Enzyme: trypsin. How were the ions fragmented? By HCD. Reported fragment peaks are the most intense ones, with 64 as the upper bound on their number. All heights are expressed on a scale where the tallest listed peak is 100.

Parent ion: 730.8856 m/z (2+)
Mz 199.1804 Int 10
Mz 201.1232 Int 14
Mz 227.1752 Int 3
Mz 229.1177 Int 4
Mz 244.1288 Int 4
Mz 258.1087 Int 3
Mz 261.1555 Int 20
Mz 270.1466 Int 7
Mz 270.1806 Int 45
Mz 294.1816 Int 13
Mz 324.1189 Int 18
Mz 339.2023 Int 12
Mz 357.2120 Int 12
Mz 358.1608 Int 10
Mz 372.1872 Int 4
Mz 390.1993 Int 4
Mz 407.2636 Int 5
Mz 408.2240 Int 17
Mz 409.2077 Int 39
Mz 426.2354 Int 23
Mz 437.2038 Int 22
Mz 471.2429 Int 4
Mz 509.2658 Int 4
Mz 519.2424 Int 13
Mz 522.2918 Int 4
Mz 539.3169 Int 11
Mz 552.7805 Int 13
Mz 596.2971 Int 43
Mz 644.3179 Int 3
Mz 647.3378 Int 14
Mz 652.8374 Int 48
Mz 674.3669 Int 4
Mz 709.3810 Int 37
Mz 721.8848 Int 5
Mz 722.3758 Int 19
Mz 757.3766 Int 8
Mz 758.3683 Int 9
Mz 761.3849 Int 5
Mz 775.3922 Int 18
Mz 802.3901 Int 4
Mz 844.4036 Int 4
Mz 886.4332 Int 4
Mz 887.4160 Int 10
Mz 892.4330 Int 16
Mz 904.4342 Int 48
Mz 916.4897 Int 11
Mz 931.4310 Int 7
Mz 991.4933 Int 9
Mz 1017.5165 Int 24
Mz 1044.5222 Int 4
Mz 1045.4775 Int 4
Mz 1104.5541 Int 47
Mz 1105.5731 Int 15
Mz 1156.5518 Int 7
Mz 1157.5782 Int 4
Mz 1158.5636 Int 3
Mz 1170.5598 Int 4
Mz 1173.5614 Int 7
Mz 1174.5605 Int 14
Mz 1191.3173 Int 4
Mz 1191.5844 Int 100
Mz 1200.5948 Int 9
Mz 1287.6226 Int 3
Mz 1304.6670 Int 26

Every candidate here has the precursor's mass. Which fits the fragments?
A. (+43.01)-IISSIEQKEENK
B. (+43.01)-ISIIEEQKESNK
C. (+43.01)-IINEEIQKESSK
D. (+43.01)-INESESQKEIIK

A - (+43.01)-IISSIEQKEENK. Matched ions (b and y): 17 for A, 8 for B, 5 for C and 2 for D.

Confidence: 0.99
Peak labels: 201.1232 = internal-IS | 244.1288 = y2-17 | 258.1087 = internal-EQ | 261.1555 = y2 | 270.1806 = b2 | 339.2023 = b3-18 | 357.2120 = b3 | 372.1872 = y3-18 | 390.1993 = y3 | 426.2354 = b4-18 | 509.2658 = y8^2 | 519.2424 = y4 | 539.3169 = b5-18 | 552.7805 = y9^2 | 596.2971 = y10^2 | 644.3179 = y11-17^2 | 647.3378 = y5 | 652.8374 = y11^2 | 721.8848 = parent-18^2 | 722.3758 = parent-17^2 | 757.3766 = y6-18 | 758.3683 = y6-17 | 775.3922 = y6 | 886.4332 = y7-18 | 887.4160 = y7-17 | 904.4342 = y7 | 1017.5165 = y8 | 1104.5541 = y9 | 1173.5614 = y10-18 | 1174.5605 = y10-17 | 1191.5844 = y10 | 1200.5948 = b10 | 1304.6670 = y11